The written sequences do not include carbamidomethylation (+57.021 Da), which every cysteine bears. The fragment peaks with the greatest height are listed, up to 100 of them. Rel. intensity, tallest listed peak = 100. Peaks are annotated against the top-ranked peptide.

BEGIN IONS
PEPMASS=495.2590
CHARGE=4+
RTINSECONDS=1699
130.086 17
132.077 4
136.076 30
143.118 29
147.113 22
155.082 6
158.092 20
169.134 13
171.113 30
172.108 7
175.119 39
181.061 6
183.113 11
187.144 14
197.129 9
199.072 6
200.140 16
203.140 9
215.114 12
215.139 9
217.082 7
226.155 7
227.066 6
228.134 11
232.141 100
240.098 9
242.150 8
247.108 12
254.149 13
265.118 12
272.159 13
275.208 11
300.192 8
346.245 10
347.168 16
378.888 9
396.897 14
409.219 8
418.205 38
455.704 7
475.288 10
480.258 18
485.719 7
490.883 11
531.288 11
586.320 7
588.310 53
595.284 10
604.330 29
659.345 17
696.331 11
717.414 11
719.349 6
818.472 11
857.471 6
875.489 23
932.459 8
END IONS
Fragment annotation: 158.092 -> y1-NH3, 175.119 -> y1, 215.114 -> y2-NH3, 217.082 -> a2, 227.066 -> b2-H2O, 232.141 -> y2, 242.150 -> AGL internal, 347.168 -> y3, 418.205 -> y4, 531.288 -> y5, 588.310 -> y6, 659.345 -> y7, 719.349 -> b7-H2O, 932.459 -> b9-H2O
Best hit: EDGKVHAVNLQQAGLADGR [probable]
Monoisotopic mass: 1977.0028 Da
Precursor error: +2.1 ppm
Intensity explained: 39%
Bonds covered: 7 of 18
Observed mass: 1977.007 Da

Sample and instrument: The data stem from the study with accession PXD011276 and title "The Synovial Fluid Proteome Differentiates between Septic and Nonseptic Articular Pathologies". Organism(s): Equus caballus. The study profiles the equine synovial fluid proteome to find protein markers that separate septic from non-septic joint disease, and osteoarthritis from osteochondrosis. Synovial fluid from clinically diagnosed horses and from healthy abattoir joints was compared by label-free quantitative proteomics. The runs here cover the healthy, osteoarthritis and osteochondrosis groups. Proteins were subjected to digestion with trypsin. The mass spectrometer used for acquisition was Q Exactive.